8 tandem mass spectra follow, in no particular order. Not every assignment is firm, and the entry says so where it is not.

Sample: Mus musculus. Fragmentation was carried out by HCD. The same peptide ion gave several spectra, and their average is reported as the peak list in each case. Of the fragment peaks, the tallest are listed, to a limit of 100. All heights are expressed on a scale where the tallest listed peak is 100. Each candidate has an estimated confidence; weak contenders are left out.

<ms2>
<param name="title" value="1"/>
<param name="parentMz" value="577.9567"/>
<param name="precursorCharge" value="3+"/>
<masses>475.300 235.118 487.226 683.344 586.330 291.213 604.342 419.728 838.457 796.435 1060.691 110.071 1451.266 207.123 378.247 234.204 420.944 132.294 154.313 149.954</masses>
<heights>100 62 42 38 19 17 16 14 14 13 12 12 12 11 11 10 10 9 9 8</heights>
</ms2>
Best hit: [iTRAQ4plex]-SEGS[Phospho]PVLPHEPSK[iTRAQ4plex] (confidence 0.85); alternatively [iTRAQ4plex]-S[Phospho]EGSPVLPHEPSK[iTRAQ4plex] (confidence 0.10)
Too few site-determining ions to place the modification firmly.
Marked peaks, taking the likeliest candidate: immonium H (110.071) | int. PH-CO (207.123) | int. PH (235.118) | y1 (291.213) | y2 (378.247) | y6++ (419.728) | y3 (475.300) | b4-H3PO4 (487.226) | y4-H2O (586.330) | y4 (604.342) | b6-H3PO4 (683.344) | b7-H3PO4 (796.435) | y6 (838.457)

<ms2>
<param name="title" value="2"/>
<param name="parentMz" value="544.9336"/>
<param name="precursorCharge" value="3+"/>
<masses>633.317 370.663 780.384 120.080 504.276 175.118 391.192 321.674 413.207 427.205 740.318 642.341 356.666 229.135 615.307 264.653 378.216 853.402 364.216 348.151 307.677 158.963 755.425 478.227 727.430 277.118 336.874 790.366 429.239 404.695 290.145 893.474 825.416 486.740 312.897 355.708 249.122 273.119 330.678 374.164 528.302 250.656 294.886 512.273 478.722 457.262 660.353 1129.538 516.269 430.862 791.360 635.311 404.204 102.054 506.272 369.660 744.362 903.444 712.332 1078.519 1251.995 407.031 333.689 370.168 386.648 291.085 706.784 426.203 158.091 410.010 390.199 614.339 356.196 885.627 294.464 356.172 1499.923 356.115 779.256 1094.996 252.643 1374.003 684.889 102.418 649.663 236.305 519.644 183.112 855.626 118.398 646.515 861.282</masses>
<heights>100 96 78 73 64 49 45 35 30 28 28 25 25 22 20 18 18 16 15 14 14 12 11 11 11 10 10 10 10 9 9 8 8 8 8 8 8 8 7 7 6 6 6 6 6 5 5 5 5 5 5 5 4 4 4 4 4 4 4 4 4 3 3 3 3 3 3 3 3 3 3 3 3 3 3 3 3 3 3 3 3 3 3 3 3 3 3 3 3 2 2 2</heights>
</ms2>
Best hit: [iTRAQ4plex]-RSS[Phospho]ANLFEITDR (confidence 0.70); alternatively [iTRAQ4plex]-RS[Phospho]SANLFEITDR (confidence 0.30)
Too few site-determining ions to place the modification firmly.
Marked peaks, taking the likeliest candidate: immonium E (102.054) | immonium F (120.080) | y1-NH3 (158.091) | y1 (175.118) | b3-H3PO4++ (229.135) | int. FE-CO (249.122) | y4++ (252.643) | b4-H3PO4++ (264.653) | y2-NH3 (273.119) | int. FE (277.118) | y2 (290.145) | b5-H3PO4++ (321.674) | b5++ (370.663) | y3-NH3 (374.164) | b6-H3PO4++ (378.216) | int. LFE (390.199) | y3 (391.192) | b6++ (427.205) | b3-H3PO4 (457.262) | y4 (504.276) | prec-H3PO4+++ (512.273) | b8-H3PO4++ (516.269) | b4-H3PO4 (528.302) | y5-H2O (615.307) | y5 (633.317) | b5-H3PO4 (642.341) | a5 (712.332) | b5 (740.318) | b6-H3PO4 (755.425) | y6 (780.384) | a6 (825.416) | b6 (853.402) | y7 (893.474)

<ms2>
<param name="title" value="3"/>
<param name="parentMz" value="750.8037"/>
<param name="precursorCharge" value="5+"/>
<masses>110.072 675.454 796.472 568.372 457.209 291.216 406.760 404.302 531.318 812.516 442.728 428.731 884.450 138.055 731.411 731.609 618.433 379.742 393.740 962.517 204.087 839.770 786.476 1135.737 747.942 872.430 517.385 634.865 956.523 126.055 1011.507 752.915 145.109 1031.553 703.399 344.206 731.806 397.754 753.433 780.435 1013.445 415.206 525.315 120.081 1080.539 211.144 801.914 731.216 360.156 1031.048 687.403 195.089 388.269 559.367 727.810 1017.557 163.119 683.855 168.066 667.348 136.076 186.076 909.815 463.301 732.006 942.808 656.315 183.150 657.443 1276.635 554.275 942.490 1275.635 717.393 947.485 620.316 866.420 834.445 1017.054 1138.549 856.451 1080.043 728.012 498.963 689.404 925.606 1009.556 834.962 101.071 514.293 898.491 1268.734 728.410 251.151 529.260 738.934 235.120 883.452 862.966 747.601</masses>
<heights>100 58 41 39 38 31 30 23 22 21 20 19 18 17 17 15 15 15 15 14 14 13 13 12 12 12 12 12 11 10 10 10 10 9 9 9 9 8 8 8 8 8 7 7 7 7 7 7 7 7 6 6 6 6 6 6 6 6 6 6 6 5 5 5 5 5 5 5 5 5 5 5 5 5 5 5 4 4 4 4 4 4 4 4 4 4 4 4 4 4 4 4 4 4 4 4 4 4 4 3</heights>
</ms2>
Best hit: [iTRAQ4plex]-SNS[Phospho]K[iTRAQ4plex]VPGSIQHVYGAQHPPFDPLLHGTLLK[iTRAQ4plex] (confidence 0.70); alternatively [iTRAQ4plex]-S[Phospho]NSK[iTRAQ4plex]VPGSIQHVYGAQHPPFDPLLHGTLLK[iTRAQ4plex] (confidence 0.30)
Too few site-determining ions to place the modification firmly.
Marked peaks, taking the likeliest candidate: immonium Q (101.071) | immonium H (110.072) | immonium F (120.081) | immonium Y (136.076) | whole tag (145.109) | int. PL-CO (183.150) | int. HG (195.089) | int. PL (211.144) | int. HP (235.120) | int. LH (251.151) | y1 (291.216) | b4-H3PO4++ (344.206) | int. PFD (360.156) | b5-H3PO4++ (393.740) | y6-H2O++ (397.754) | y2 (404.302) | y6++ (406.760) | b3-H3PO4 (415.206) | b5++ (442.728) | int. PPFD (457.209) | y7++ (463.301) | y12+++ (498.963) | b8-H3PO4++ (514.293) | y3 (517.385) | y13+++ (531.318) | b8-H2O++ (554.275) | y9-H2O++ (559.367) | y9++ (568.372) | y4 (618.433) | int. PGSIQH (620.316) | b10-H3PO4++ (634.865) | y5-H2O (657.443) | int. PPFDPL (667.348) | y5 (675.454) | b10++ (683.855) | b4-H3PO4 (687.403) | b11-H3PO4++ (703.399) | prec-H3PO4^5 (731.216) | prec-H3PO4^5 iso1 (731.411) | prec-H3PO4^5 iso2 (731.609) | prec-H3PO4^5 iso3 (731.806) | y12-H2O++ (738.934) | y12++ (747.942) | b5-H3PO4 (786.476) | y13++ (796.472) | b12++ (801.914) | y6 (812.516) | a5 (856.451) | b14-H3PO4++ (862.966) | b21+++ (872.430) | b13++ (883.452) | b5 (884.450) | b15-H3PO4++ (898.491) | y7 (925.606) | b15++ (947.485) | b16-H3PO4++ (962.517) | b16++ (1011.507) | b17-H3PO4++ (1031.048) | b17-H3PO4++ iso1 (1031.553) | b17++ (1080.043) | b17++ iso1 (1080.539) | y9 (1135.737) | b10-H3PO4 (1268.734)

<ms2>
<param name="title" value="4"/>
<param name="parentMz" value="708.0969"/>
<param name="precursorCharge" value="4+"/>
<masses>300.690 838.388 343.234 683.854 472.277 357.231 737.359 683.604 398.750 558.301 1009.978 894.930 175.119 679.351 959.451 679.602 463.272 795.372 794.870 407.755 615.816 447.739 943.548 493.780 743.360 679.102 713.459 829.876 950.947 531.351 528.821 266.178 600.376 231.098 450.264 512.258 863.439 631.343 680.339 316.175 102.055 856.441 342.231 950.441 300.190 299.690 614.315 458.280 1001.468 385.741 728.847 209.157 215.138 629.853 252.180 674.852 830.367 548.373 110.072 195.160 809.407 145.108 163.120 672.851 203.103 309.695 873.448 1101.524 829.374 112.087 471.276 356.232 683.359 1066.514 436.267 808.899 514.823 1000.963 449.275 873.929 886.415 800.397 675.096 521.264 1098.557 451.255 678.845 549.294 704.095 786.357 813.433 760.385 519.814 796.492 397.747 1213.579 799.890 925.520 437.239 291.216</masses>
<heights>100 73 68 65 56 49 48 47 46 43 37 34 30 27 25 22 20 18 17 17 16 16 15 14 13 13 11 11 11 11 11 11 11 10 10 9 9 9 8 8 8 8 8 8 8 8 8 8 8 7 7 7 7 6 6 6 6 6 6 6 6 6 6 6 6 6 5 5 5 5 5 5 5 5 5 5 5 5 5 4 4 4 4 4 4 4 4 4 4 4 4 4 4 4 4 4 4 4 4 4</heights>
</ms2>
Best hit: [iTRAQ4plex]-K[iTRAQ4plex]NS[Phospho]ITEISDNEDELLEYHRR (confidence 0.90); alternatively [iTRAQ4plex]-K[iTRAQ4plex]NSIT[Phospho]EISDNEDELLEYHRR (confidence 0.05)
Too few site-determining ions to place the modification firmly.
Marked peaks, taking the likeliest candidate: immonium E (102.055) | immonium H (110.072) | immonium R-NH3 (112.087) | whole tag (145.108) | y1 (175.119) | int. TE-CO (203.103) | b1++ (209.157) | int. IT (215.138) | int. TE (231.098) | b2++ (266.178) | b3-H3PO4++ (300.690) | y4++ (316.175) | b4-H3PO4++ (357.231) | b5-H3PO4++ (407.755) | y6++ (437.239) | b5-H2O++ (447.739) | y3-H2O (450.264) | y3-NH3 (451.255) | b6-H3PO4++ (472.277) | y7++ (493.780) | b6-H2O++ (512.258) | b6++ (521.264) | b7-H3PO4++ (528.821) | b2 (531.351) | y8-H2O++ (549.294) | y8++ (558.301) | b3-H3PO4 (600.376) | y4-NH3 (614.315) | y9++ (615.816) | b9-H3PO4++ (629.853) | y4 (631.343) | b9++ (678.845) | y10++ (680.339) | prec-H3PO4++++ (683.604) | prec-H3PO4++++ iso1 (683.854) | b4-H3PO4 (713.459) | y11-NH3++ (728.847) | y11++ (737.359) | y5-NH3 (743.360) | y5 (760.385) | y12-NH3++ (786.357) | y12++ (794.870) | y12++ iso1 (795.372) | b12-H3PO4++ (808.899) | b12-H3PO4++ iso1 (809.407) | y13-H2O++ (829.374) | y13-NH3++ (829.876) | y13-NH3++ iso1 (830.367) | y13++ (838.388) | y6-NH3 (856.441) | y14-NH3++ (886.415) | y14++ (894.930) | b6-H3PO4 (943.548) | y15-H2O++ (950.441) | y15-NH3++ (950.947) | y15++ (959.451) | y16-H2O++ (1000.963) | y16-NH3++ (1001.468) | y16++ (1009.978) | y17++ (1066.514) | y8-NH3 (1098.557)

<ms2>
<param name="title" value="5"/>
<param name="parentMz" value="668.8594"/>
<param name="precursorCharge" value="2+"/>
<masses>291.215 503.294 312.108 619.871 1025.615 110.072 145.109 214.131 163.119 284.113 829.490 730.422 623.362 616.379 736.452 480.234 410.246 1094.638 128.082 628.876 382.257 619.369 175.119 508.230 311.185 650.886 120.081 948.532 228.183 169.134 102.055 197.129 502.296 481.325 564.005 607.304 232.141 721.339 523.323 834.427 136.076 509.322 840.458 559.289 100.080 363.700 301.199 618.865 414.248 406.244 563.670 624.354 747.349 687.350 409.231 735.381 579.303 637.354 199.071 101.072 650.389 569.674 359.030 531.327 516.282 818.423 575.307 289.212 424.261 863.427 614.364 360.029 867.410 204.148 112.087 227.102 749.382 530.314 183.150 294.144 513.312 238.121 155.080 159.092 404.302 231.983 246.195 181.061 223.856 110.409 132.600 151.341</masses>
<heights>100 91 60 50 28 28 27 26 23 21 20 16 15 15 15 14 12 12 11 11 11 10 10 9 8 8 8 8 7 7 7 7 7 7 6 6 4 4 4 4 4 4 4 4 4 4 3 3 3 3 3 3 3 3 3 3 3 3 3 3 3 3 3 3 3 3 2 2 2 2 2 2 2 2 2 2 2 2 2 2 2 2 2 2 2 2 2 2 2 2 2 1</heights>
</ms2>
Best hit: [iTRAQ4plex]-S[Phospho]PVVNLPDK[iTRAQ4plex] (confidence 0.99)
Marked peaks: whole tag (145.109) | int. PV-CO (169.134) | int. PV (197.129) | a1 (284.113) | y1 (291.215) | b2-H3PO4 (311.185) | b1 (312.108) | y2 (406.244) | int. PVVN (410.246) | int. VNLP (424.261) | a3 (480.234) | y3 (503.294) | b3 (508.230) | b4-H3PO4 (509.322) | y8++ (513.312) | int. PVVNL (523.323) | a4 (579.303) | b4 (607.304) | y4 (616.379) | prec-H3PO4++ (619.871) | b5-H3PO4 (623.362) | b5-H3PO4 iso1 (624.354) | b5 (721.339) | y5 (730.422) | b6-H3PO4 (736.452) | y6 (829.490) | b6 (834.427) | b8-H3PO4 (948.532) | y8 (1025.615)

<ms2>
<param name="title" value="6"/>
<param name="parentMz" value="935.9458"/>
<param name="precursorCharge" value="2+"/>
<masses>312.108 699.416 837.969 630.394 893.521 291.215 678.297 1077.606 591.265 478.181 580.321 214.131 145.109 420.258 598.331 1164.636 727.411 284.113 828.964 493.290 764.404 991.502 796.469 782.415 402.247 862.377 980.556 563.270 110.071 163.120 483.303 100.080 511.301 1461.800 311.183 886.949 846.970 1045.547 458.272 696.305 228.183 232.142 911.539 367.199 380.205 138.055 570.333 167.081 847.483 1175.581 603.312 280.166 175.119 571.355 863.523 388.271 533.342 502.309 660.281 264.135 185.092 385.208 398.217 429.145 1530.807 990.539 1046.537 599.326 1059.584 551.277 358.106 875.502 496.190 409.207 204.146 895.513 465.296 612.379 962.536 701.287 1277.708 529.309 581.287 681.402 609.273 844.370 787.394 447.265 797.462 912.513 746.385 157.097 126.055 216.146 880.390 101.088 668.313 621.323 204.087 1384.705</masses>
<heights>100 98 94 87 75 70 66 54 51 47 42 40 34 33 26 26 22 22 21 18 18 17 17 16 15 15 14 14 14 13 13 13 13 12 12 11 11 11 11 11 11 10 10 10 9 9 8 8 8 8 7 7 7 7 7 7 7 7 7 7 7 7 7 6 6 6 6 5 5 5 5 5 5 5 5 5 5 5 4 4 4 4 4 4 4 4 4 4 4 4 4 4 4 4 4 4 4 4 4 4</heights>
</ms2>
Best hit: [iTRAQ4plex]-S[Phospho]PSLSPSPPS[Phospho]PIEK[iTRAQ4plex] (confidence 0.99)
Marked peaks: whole tag (145.109) | int. PS-CO (157.097) | int. PS-H2O (167.081) | int. PS (185.092) | a1 (284.113) | y1 (291.215) | b2-H3PO4 (311.183) | b1 (312.108) | int. PSLS (385.208) | b3-H3PO4 (398.217) | y2-H2O (402.247) | y2 (420.258) | y7-H3PO4++ (447.265) | b3-H2O (478.181) | b3 (496.190) | b4-H3PO4 (511.301) | y3 (533.342) | a4 (581.287) | b4-H2O (591.265) | b5-H3PO4 (598.331) | b5-H3PO4 iso1 (599.326) | b4 (609.273) | y4-H2O (612.379) | y4 (630.394) | a5 (668.313) | b5-H2O (678.297) | b5 (696.305) | y5-H3PO4 (699.416) | int. PPS[Phospho]PIE (701.287) | b7-H3PO4 (782.415) | y6-H3PO4 (796.469) | y6-H3PO4 iso1 (797.462) | b7-H2O (862.377) | b7 (880.390) | prec-H3PO4++ (886.949) | y7-H3PO4 (893.521) | y8-H3PO4 (980.556) | y7 (991.502) | y9-H3PO4 (1077.606) | y10-H3PO4 (1164.636) | y9 (1175.581) | y11-H3PO4 (1277.708) | y13-H3PO4 (1461.800)

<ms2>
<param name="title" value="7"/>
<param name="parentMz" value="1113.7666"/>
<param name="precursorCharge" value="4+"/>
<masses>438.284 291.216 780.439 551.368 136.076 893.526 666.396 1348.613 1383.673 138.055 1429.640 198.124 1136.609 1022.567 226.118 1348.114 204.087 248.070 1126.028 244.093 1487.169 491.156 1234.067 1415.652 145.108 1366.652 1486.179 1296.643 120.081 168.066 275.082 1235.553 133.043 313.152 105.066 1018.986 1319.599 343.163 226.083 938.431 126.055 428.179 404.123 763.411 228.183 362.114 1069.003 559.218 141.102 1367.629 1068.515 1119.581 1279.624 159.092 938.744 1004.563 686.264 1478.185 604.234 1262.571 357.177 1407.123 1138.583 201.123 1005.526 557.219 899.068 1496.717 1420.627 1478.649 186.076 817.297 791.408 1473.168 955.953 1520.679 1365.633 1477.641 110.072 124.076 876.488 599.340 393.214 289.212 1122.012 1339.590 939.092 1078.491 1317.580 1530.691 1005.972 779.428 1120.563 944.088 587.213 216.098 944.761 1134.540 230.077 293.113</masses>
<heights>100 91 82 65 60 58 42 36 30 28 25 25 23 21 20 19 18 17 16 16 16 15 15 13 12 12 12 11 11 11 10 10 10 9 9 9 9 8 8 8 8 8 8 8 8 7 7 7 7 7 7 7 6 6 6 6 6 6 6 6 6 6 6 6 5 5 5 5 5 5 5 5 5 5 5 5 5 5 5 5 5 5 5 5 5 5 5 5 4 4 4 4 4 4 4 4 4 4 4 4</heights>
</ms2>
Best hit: [iTRAQ4plex]-VS[Phospho]DEEMMELREAFAK[iTRAQ4plex]VDTDGNGYISC[Carbamidomethyl]NELNDLFK[iTRAQ4plex] (confidence 0.95)
Marked peaks: immonium F (120.081) | immonium C(cam) (133.043) | immonium Y (136.076) | whole tag (145.108) | int. IS (201.123) | int. NE-CO (216.098) | int. NE-H2O (226.083) | int. ND (230.077) | int. NE (244.093) | int. SC[Carbamidomethyl] (248.070) | int. C[Carbamidomethyl]N (275.082) | y1 (291.216) | int. LND (343.163) | int. NEL (357.177) | int. SC[Carbamidomethyl]N (362.114) | int. C[Carbamidomethyl]NE (404.123) | y2 (438.284) | int. SC[Carbamidomethyl]NE (491.156) | y3 (551.368) | y4 (666.396) | y5-NH3 (763.411) | y5 (780.439) | y6 (893.526) | y7-H2O (1004.563) | y7 (1022.567) | y8-NH3 (1119.581) | y8 (1136.609) | y9-NH3 (1279.624) | y9 (1296.643) | y10-NH3 (1366.652) | y10 (1383.673) | b23++ (1478.649)

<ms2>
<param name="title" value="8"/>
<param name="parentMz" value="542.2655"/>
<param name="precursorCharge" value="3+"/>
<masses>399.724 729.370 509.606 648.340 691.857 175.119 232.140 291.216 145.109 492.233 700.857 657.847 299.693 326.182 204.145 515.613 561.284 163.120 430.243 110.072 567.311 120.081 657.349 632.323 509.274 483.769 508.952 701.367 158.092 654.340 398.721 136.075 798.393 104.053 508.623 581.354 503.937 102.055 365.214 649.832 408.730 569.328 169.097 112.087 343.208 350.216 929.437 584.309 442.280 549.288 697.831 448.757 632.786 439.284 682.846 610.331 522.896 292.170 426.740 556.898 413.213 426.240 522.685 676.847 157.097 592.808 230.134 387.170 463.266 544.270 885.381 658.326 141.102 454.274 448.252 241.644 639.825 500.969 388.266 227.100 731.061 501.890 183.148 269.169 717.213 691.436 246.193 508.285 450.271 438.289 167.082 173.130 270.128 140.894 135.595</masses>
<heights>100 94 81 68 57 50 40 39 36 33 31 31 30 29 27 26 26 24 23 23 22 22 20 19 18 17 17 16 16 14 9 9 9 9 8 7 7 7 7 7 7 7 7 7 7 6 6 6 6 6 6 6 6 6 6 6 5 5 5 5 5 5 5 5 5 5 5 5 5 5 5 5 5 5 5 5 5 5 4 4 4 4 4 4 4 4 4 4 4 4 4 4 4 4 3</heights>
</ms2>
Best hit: [iTRAQ4plex]-SPIRMS[Phospho]PAMSPAR (confidence 0.99)
Marked peaks: immonium M (104.053) | immonium R-NH3 (112.087) | int. PA-CO (141.102) | whole tag (145.109) | y1-NH3 (158.092) | int. PA (169.097) | y1 (175.119) | a1 (204.145) | b1 (232.140) | b4++ (299.693) | y3-NH3 (326.182) | y3 (343.208) | b5++ (365.214) | int. PAMS (387.170) | b6-H3PO4++ (399.724) | y4-NH3 (413.213) | y4 (430.243) | b3 (442.280) | b7-H3PO4++ (448.252) | b8-H3PO4++ (483.769) | prec-H3PO4+++ (509.606) | b9-H3PO4++ (549.288) | y5 (561.284) | b4-NH3 (581.354) | b10-H3PO4++ (592.808) | y6 (632.323) | b10-H2O++ (632.786) | y12-H3PO4++ (648.340) | b12-H3PO4++ (676.847) | y7 (729.370) | y8-H3PO4 (798.393) | y9-H3PO4 (929.437)